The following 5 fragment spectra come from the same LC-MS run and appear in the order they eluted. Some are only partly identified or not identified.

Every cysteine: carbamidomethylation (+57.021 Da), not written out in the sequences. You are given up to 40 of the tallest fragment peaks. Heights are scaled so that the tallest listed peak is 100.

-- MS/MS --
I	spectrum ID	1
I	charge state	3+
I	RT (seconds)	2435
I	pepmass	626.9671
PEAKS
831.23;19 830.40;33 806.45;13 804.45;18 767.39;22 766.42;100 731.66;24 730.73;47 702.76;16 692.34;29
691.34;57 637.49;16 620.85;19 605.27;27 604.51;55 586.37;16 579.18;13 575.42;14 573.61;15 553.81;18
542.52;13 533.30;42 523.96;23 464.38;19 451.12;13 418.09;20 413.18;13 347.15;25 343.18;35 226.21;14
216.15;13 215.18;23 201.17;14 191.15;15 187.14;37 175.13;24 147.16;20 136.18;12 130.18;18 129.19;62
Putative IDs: no peptide assigned

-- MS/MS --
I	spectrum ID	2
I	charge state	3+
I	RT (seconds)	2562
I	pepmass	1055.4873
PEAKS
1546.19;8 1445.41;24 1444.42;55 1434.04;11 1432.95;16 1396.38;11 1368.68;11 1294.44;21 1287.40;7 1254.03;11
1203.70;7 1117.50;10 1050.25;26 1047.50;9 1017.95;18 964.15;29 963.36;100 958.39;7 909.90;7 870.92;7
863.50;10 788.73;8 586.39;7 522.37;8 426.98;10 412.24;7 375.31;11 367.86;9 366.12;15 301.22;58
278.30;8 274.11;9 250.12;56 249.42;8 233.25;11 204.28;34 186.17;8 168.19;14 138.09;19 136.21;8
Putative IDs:
1. NYPSLELDKMAHGYGEESEEERGLEPGK [60%]
Assignments: {"imm(Y)": 136.21, "y2-H2O": 186.17, "y2": 204.28, "a2": 250.12, "b2": 278.30, "y3": 301.22, "b3": 375.31, "y4-H2O": 412.24, "y26+++": 963.36, "y27+++": 1017.95, "y20++": 1117.50, "b25++": 1432.95, "y26++": 1444.42}

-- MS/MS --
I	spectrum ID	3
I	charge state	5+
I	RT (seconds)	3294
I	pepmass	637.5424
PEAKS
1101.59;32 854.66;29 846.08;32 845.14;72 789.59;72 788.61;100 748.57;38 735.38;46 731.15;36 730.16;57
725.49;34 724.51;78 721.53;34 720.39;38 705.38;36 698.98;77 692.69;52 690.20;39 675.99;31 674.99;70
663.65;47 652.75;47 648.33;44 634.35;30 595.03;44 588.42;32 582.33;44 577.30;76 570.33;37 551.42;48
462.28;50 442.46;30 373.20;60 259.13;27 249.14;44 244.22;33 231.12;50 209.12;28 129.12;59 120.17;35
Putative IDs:
1. SCGLHQLLRGPEVQLVAHSPWLKDSLSR [90%]
Theoretical neutral mass: 3182.6771 Da | Precursor mass error: -0.5 ppm | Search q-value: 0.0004 | Residues the ladder does not order: S1-E12, A17-H18, P20-L22, S25-R28
Assignments: {"y4": 462.28, "y9++": 551.42, "y5": 577.30, "y10++": 595.03, "b12++": 674.99, "y12++": 698.98, "y6": 705.38, "b13++": 724.51, "y13++": 748.57, "b14++": 788.61, "b15++": 845.14, "y9": 1101.59}

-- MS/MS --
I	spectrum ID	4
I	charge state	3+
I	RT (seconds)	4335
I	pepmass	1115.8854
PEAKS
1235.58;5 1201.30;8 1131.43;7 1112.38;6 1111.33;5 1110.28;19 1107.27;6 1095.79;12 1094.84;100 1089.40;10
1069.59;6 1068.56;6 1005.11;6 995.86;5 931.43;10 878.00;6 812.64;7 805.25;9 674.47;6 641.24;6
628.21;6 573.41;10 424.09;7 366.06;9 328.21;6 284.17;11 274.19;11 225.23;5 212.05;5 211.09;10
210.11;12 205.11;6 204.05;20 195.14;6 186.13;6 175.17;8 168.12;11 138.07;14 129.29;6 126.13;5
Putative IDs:
1. RM[+15.9949]PCAEDYLSVVLNQLCVLHEKTPVSDR [90%]
Theoretical neutral mass: 3344.6316 Da | Precursor mass error: +0.8 ppm | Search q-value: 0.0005 | Residues the ladder does not order: R1-D7, Y8-L19, E21-K22, P24-D27
Assignments: {"a1": 129.29, "y1": 175.17, "y5": 573.41, "y6": 674.47, "y8": 931.43, "y9": 1068.56, "p-H2O+++": 1110.28, "y21++": 1235.58}

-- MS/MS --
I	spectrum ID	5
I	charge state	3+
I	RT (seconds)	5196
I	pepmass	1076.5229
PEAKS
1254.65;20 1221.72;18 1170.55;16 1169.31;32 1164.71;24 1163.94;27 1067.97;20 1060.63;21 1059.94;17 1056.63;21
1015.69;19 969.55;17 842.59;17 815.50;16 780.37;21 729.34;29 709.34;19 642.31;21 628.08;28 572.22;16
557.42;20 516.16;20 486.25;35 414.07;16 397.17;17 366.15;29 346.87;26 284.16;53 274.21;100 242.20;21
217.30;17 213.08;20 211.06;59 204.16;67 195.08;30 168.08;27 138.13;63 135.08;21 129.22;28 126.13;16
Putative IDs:
1. HLSASMGGSVEIPFSFYYPWELATAPDVR [90%]
Theoretical neutral mass: 3226.5434 Da | Precursor mass error: +1.1 ppm | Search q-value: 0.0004 | Residues the ladder does not order: H1-L2, S3-E11, P13-Y17, P19-E21, A23-T24, V28-R29
Assignments: {"b2++": 126.13, "y3++": 195.08, "y2": 274.21, "y4": 486.25, "y5": 557.42, "y11++": 628.08, "y12++": 709.34, "y7": 729.34, "b16-H2O++": 815.50, "y8": 842.59, "b11": 1056.63, "b12": 1169.31, "y11": 1254.65}

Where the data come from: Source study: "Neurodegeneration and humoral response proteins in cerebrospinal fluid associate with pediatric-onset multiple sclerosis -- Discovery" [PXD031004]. Species sampled: Homo sapiens. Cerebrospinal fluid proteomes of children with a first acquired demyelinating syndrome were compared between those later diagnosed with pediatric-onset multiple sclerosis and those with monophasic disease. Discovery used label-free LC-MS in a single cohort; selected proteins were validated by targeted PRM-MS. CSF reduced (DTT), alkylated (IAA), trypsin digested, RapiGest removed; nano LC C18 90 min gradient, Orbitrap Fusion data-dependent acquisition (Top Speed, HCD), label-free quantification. Experimental condition: material: cerebrospinal fluid; time: first demyelinating attack. Digested with trypsin. The data come from Orbitrap Fusion. Fragment m/z values are accurate only to about 0.5.